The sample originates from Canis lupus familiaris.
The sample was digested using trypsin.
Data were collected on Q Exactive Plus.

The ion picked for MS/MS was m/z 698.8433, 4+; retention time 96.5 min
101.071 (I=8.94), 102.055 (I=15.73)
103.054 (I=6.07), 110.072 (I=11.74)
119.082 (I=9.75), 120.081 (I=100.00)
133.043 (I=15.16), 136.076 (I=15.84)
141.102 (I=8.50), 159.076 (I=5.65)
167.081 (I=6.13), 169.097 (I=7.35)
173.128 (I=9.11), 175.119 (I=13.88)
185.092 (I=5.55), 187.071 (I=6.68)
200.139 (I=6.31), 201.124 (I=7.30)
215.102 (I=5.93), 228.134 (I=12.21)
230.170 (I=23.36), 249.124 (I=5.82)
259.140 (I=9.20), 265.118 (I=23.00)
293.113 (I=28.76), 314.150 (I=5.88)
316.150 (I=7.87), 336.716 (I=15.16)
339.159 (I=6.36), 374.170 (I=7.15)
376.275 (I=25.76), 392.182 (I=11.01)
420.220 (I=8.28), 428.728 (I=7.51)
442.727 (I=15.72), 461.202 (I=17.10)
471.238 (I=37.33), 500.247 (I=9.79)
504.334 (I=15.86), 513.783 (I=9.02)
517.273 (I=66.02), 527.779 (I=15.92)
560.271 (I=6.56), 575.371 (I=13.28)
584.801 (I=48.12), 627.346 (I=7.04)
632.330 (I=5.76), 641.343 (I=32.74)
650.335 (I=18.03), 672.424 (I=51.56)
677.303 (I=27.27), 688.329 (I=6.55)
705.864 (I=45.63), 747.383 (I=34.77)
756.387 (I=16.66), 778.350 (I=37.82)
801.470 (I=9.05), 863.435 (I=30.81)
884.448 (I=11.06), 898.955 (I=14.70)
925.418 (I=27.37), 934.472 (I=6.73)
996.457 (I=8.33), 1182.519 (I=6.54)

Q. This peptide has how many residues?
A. 24 residues in total.

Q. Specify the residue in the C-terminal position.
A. Arginine (R)

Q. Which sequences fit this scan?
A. {"[TMT6plex]-EFGSPHGINLETVDAAFTC[Carbamidomethyl]PGTSR": "99%"}

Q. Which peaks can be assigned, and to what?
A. 175.119 y1, 420.220 y4, 517.273 y5, 259.140 y5++, 677.303 y6, 339.159 y6++, 778.350 y7, 925.418 y8, 996.457 y9, 1182.519 y11, 650.335 b4, 747.383 b5, 884.448 b6, 442.727 b6++, 471.238 b7++, 527.779 b8++, 584.801 b9++, 641.343 b10++, 705.864 b11++, 756.387 b12++, 863.435 b14++, 898.955 b15++, 934.472 b16++, 500.247 y5-NH3, 632.330 b4-H2O, 159.076 GT internal, 167.081 SP-H2O internal, 173.128 TV-CO internal, 185.092 SP internal, 187.071 DA internal, 200.139 IN-CO internal, 201.124 TV internal, 215.102 VD internal, 228.134 IN internal, 249.124 FT internal, 316.150 TVD internal, 102.055 imm. E, 110.072 imm. H, 120.081 imm. F, 133.043 imm. C(cam), 230.170 cleaved tag

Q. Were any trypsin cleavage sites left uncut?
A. The peptide contains none.

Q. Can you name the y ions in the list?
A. y1, y4, y5, y6, y7, y8, y9 and y11.

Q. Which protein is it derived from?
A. Hemopexin (HPX, A0A8C0T7L3), residues 344 to 367; it is shared, with other genes numbering 1.

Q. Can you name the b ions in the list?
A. b4, b5, b6, b7, b8, b9, b10, b11, b12, b14, b15 and b16.